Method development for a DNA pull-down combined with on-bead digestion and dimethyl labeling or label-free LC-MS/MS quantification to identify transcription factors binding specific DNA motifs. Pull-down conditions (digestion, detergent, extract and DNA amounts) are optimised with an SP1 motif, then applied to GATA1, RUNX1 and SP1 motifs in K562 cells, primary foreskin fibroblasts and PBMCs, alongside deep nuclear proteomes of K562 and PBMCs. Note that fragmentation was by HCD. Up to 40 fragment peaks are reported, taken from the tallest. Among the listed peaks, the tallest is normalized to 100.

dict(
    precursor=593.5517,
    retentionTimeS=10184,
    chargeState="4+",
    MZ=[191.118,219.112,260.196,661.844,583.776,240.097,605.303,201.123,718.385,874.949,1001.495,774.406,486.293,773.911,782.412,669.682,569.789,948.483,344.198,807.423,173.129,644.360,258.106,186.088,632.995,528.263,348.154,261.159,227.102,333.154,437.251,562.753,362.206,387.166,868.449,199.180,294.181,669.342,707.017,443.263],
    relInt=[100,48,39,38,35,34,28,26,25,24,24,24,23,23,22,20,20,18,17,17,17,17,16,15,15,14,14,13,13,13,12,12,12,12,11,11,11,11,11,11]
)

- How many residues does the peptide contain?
  21 residues in total.

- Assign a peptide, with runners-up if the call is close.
  AFEQFGQQLLAHGHYASPEIK
Estimated confidence: high, 99%
Other contenders: n/a

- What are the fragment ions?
  260.196 is y2, 486.293 is y4, 644.360 is y6, 807.423 is y7, 1001.495 is y9, 569.789 is y10++, 605.303 is y11++, 661.844 is y12++, 718.385 is y13++, 782.412 is y14++, 874.949 is y16++, 948.483 is y17++, 219.112 is b2, 348.154 is b3, 773.911 is y14-NH3++, 191.118 is a2, 186.088 is internal GQ, 227.102 is internal PE, 240.097 is internal EQ-H2O, 258.106 is internal EQ, 333.154 is internal QFG, 774.406 is y14-NH3++ isotope